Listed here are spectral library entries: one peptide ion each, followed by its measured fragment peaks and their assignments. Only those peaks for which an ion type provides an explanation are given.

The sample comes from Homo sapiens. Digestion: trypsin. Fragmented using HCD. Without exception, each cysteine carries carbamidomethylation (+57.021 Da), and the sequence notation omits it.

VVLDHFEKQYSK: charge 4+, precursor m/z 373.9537
110.0725 36 Imm-H
120.0815 14 Imm-F
129.1035 63 y1-H2O
130.0870 21 y1-NH3
136.0766 14 Imm-Y
147.1140 30 y1
171.1504 91 a2
199.1453 16 b2
234.1470 32 y2
366.1797 23 LDH internal
397.2110 28 y3
400.1646 16 DHF internal
432.2218 48 y10 3+
465.2433 33 y7 2+
508.2423 25 y4-NH3
525.2679 42 y4
533.7736 98 y8 2+
582.2822 42 y9-H2O 2+
591.2874 100 y9 2+
638.8240 23 y10-H2O 2+
639.3228 27 y10-NH3 2+
647.8289 80 y10 2+
782.4161 29 y6
929.4847 49 y7
Confidence: firm

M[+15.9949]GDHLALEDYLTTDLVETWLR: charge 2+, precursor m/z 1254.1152
110.0720 61 Imm-H
175.1196 35 y1
251.1511 20 HL internal
288.2038 17 y2
310.1158 15 GDH internal
393.1527 33 b4-CH4SO
429.1564 27 a4
457.1516 59 b4
474.2839 35 y3
506.2376 69 b5-CH4SO
542.2406 56 a5
570.2361 99 b5
575.3320 81 y4
577.2732 54 b6-CH4SO
641.2733 88 b6
690.3585 37 b7-CH4SO
704.3746 73 y5
754.3578 68 b7
803.4436 30 y6
819.4021 23 b8-CH4SO
883.4003 46 b8
916.5297 86 y7
934.4279 23 b9-CH4SO
998.4272 61 b9
1031.5552 27 y8
1094.5701 29 y18 2+
1132.6028 35 y9
1161.4901 22 b10
1222.1208 100 p-CH4SO 2+
1233.6508 70 y10
1245.1167 40 p-H2O 2+
1274.5768 27 b11
1346.7378 32 y11
1509.8005 48 y12
1624.8274 31 y13
1753.8705 31 y14
1866.9611 21 y15
1937.9974 26 y16
Confidence: firm